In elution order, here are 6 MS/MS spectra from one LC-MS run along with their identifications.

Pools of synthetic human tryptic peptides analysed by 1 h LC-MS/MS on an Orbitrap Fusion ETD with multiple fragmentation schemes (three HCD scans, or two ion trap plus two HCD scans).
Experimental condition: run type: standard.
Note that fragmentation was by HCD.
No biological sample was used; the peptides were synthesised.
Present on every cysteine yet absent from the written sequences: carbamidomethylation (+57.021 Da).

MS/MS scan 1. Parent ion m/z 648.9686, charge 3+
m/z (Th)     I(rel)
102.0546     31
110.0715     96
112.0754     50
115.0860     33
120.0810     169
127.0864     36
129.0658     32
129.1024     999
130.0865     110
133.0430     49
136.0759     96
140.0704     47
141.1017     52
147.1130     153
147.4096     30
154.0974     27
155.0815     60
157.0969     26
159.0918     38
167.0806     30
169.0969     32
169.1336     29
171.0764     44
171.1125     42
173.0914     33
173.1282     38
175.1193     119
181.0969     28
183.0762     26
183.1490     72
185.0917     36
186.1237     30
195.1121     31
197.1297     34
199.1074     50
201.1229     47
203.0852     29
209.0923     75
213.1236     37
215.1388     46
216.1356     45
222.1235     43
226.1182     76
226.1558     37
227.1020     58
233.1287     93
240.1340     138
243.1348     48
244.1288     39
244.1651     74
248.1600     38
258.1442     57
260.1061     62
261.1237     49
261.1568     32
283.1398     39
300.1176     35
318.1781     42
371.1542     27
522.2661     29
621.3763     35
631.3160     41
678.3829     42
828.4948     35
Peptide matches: {"EKPYMCRQCGLGFGNK": 0.90}
Monoisotopic mass: 1943.8804 Da | Mass error: +1.8 ppm | Explained intensity: 49% | Bonds covered: 6 of 15 | Order not shown by the fragments: E1-K2, P3-L11
Peak annotations: 102.0546 = a1 | 120.0810 = imm F | 129.1024 = y1-H2O | 130.0865 = y1-NH3 | 133.0430 = imm C(cam) | 136.0759 = imm Y | 147.1130 = y1 | 169.0969 = b3-H2O^2+ | 233.1287 = y4^2+ | 240.1340 = b2-H2O | 244.1288 = y2-NH3 | 258.1442 = b2 | 261.1568 = y2 | 318.1781 = y3 | 522.2661 = y5

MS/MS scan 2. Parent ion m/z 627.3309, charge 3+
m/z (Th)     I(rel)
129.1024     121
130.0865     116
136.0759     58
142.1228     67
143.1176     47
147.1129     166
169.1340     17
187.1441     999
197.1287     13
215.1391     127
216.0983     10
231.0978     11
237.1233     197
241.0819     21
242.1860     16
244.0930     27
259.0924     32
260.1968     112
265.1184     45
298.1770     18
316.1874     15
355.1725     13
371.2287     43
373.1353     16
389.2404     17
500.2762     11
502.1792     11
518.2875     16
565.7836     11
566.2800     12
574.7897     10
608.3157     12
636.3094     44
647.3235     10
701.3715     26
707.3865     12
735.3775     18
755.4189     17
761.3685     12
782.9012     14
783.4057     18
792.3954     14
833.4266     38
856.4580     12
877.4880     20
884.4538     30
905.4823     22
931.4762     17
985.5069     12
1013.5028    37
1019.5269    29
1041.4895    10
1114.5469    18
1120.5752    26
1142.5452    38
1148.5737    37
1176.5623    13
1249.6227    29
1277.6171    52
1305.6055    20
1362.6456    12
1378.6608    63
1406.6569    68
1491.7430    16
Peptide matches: {"TITYTNRVGLNEEEIK": 0.99}
Monoisotopic mass: 1878.9687 Da | Mass error: +1.1 ppm | Explained intensity: 74% | Bonds covered: 10 of 15 | Order not shown by the fragments: T1-I2, T5-V8, G9-L10
Peak annotations: 129.1024 = y1-H2O | 130.0865 = y1-NH3 | 136.0759 = imm Y | 147.1129 = y1 | 187.1441 = a2 | 197.1287 = b2-H2O | 215.1391 = b2 | 216.0983 = internal-TN | 231.0978 = internal-EE-CO | 237.1233 = internal-TY-CO | 241.0819 = internal-EE-H2O | 242.1860 = y2-H2O | 244.0930 = internal-NE | 259.0924 = internal-EE | 260.1968 = y2 | 265.1184 = internal-TY | 298.1770 = b3-H2O | 316.1874 = b3 | 371.2287 = y3-H2O | 373.1353 = internal-NEE | 389.2404 = y3 | 500.2762 = y4-H2O | 502.1792 = internal-NEEE | 518.2875 = y4 | 647.3235 = y5 | 701.3715 = y12^2+ | 761.3685 = y6 | 782.9012 = y13^2+ | 783.4057 = y13^2+ isotope | 833.4266 = y14^2+ | 931.4762 = y8 | 1491.7430 = b13

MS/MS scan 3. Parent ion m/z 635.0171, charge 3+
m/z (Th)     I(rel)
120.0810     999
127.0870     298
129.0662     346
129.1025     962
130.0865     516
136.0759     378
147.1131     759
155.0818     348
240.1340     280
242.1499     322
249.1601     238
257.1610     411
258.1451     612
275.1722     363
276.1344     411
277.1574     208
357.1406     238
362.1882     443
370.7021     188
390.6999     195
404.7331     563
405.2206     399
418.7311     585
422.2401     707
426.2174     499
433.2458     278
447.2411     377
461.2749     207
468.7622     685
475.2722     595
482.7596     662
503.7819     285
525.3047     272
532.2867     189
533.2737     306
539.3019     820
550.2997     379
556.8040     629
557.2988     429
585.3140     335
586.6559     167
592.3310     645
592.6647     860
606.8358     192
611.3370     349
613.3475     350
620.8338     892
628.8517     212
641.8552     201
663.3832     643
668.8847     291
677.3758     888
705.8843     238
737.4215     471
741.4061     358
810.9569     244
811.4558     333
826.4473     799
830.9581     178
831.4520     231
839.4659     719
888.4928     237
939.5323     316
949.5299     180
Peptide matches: {"AGPGFHRQLLYLQFQK": 0.99}
Monoisotopic mass: 1902.0264 Da | Mass error: +1.6 ppm | Explained intensity: 69% | Bonds covered: 15 of 15 | Order not shown by the fragments: none
Peak annotations: 120.0810 = imm F | 127.0870 = internal-GP-CO | 129.0662 = b2 | 129.1025 = y1-H2O | 130.0865 = y1-NH3 | 136.0759 = imm Y | 147.1131 = y1 | 155.0818 = internal-GP | 242.1499 = internal-QL | 249.1601 = internal-LY-CO | 257.1610 = y2-H2O | 258.1451 = y2-NH3 | 275.1722 = y2 | 276.1344 = internal-QF | 277.1574 = internal-LY | 362.1882 = b7^2+ | 422.2401 = y3 | 426.2174 = b8^2+ | 482.7596 = b9^2+ | 532.2867 = y4-H2O | 533.2737 = y4-NH3 | 539.3019 = b10^2+ | 550.2997 = y4 | 592.3310 = y14^3+ | 592.6647 = y14^3+ isotope | 611.3370 = y15^3+ | 620.8338 = b11^2+ | 663.3832 = y5 | 668.8847 = y10^2+ | 677.3758 = b12^2+ | 737.4215 = y11^2+ | 741.4061 = b13^2+ | 810.9569 = y12^2+ | 811.4558 = y12^2+ isotope | 826.4473 = y6 | 830.9581 = y13-NH3^2+ | 839.4659 = y13^2+ | 939.5323 = y7

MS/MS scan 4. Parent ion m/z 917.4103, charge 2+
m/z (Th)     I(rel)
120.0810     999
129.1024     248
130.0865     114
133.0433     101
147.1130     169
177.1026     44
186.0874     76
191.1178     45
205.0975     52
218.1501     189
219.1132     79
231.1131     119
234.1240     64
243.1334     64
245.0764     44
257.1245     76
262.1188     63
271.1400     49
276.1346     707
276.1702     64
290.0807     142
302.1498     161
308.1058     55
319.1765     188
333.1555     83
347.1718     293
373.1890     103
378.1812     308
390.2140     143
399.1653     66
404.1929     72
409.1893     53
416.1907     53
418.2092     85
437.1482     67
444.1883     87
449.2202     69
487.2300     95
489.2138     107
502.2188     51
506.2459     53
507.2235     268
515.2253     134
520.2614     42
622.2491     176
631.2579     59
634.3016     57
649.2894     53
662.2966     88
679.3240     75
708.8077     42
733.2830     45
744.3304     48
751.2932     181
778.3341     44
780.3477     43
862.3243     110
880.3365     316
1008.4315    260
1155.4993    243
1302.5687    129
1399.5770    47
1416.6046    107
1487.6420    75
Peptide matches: {"AGFAANFFKEEDECAK": 0.99}
Monoisotopic mass: 1832.8039 Da | Mass error: +1.1 ppm | Explained intensity: 84% | Bonds covered: 13 of 15 | Order not shown by the fragments: A1-F3
Peak annotations: 120.0810 = imm F | 129.1024 = y1-H2O | 130.0865 = y1-NH3 | 133.0433 = imm C(cam) | 147.1130 = y1 | 177.1026 = internal-GF-CO | 186.0874 = internal-AN | 191.1178 = internal-FA-CO | 205.0975 = internal-GF | 218.1501 = y2 | 219.1132 = internal-FA | 234.1240 = internal-NF-CO | 245.0764 = internal-ED | 257.1245 = internal-AAN | 262.1188 = internal-NF | 276.1346 = b3 | 276.1702 = internal-FK | 290.0807 = internal-EC | 319.1765 = a4 | 333.1555 = internal-ANF | 347.1718 = b4 | 378.1812 = y3 | 390.2140 = a5 | 404.1929 = internal-FAAN | 409.1893 = internal-NFF | 418.2092 = b5 | 489.2138 = y4-H2O | 502.2188 = internal-KEED | 507.2235 = y4 | 515.2253 = b6-NH3 | 622.2491 = y5 | 662.2966 = b7-NH3 | 679.3240 = b7 | 708.8077 = y11^2+ | 733.2830 = y6-H2O | 744.3304 = y12^2+ | 751.2932 = y6 | 862.3243 = y7-H2O | 880.3365 = y7 | 1008.4315 = y8 | 1155.4993 = y9 | 1302.5687 = y10 | 1399.5770 = y11-NH3 | 1416.6046 = y11 | 1487.6420 = y12

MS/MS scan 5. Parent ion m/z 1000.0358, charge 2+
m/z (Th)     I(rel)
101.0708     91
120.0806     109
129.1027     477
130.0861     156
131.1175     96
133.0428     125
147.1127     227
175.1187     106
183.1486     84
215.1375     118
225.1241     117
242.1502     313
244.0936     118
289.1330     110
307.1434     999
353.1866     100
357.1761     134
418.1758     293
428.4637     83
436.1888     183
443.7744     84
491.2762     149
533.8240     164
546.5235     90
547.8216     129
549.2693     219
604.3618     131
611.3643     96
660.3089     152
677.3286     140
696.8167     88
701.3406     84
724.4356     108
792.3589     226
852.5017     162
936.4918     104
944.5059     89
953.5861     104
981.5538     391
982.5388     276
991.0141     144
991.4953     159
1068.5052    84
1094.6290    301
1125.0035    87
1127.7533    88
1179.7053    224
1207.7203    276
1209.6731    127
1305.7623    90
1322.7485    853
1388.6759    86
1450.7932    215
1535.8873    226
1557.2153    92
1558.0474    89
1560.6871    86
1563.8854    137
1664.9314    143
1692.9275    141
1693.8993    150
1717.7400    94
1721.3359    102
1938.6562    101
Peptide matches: {"LQVNRLQELIDQLECK": 0.99}
Monoisotopic mass: 1998.0568 Da | Mass error: +0.1 ppm | Explained intensity: 69% | Bonds covered: 12 of 15 | Order not shown by the fragments: L1-Q2, V3-R5
Peak annotations: 101.0708 = imm Q | 129.1027 = y1-H2O | 130.0861 = y1-NH3 | 133.0428 = imm C(cam) | 147.1127 = y1 | 225.1241 = b2-NH3 | 242.1502 = b2 | 244.0936 = internal-DQ | 289.1330 = y2-H2O | 307.1434 = y2 | 357.1761 = internal-IDQ | 418.1758 = y3-H2O | 436.1888 = y3 | 491.2762 = b8^2+ | 547.8216 = b9^2+ | 549.2693 = y4 | 604.3618 = b10^2+ | 611.3643 = b5 | 660.3089 = y5-NH3 | 677.3286 = y5 | 724.4356 = b6 | 792.3589 = y6 | 852.5017 = b7 | 981.5538 = b8 | 991.0141 = parent-H2O^2+ | 1094.6290 = b9 | 1207.7203 = b10 | 1322.7485 = b11 | 1450.7932 = b12 | 1535.8873 = a13 | 1563.8854 = b13 | 1664.9314 = a14 | 1692.9275 = b14

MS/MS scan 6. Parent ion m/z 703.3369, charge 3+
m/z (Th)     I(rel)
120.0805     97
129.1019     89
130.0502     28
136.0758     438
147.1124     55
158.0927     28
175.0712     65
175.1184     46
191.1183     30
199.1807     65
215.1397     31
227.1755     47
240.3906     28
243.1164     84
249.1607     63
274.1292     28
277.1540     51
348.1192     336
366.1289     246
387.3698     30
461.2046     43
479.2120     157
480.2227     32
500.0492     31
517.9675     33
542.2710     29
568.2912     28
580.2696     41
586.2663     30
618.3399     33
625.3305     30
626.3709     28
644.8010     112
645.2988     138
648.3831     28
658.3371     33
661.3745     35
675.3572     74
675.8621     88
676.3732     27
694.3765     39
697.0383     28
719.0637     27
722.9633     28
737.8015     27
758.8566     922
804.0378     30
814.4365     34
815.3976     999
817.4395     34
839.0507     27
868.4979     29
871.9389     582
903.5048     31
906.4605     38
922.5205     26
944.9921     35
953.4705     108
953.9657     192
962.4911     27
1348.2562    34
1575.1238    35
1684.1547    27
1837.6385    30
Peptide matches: {"DSYLILDEYMRFLNCR": 0.90}
Monoisotopic mass: 2106.9867 Da | Mass error: +1.0 ppm | Explained intensity: 76% | Bonds covered: 7 of 15 | Order not shown by the fragments: D1-S2, L6-D7, Y9-C15
Peak annotations: 120.0805 = imm F | 136.0758 = imm Y | 158.0927 = y1-NH3 | 175.0712 = a2 | 175.1184 = y1 | 199.1807 = internal-LI-CO | 227.1755 = internal-LI | 249.1607 = internal-YL-CO | 277.1540 = internal-YL | 348.1192 = b3-H2O | 366.1289 = b3 | 461.2046 = b4-H2O | 479.2120 = b4 | 580.2696 = y8^2+ | 644.8010 = y9^2+ | 645.2988 = y9^2+ isotope | 758.8566 = y11^2+ | 815.3976 = y12^2+ | 871.9389 = y13^2+ | 953.4705 = y14^2+ | 953.9657 = y14^2+ isotope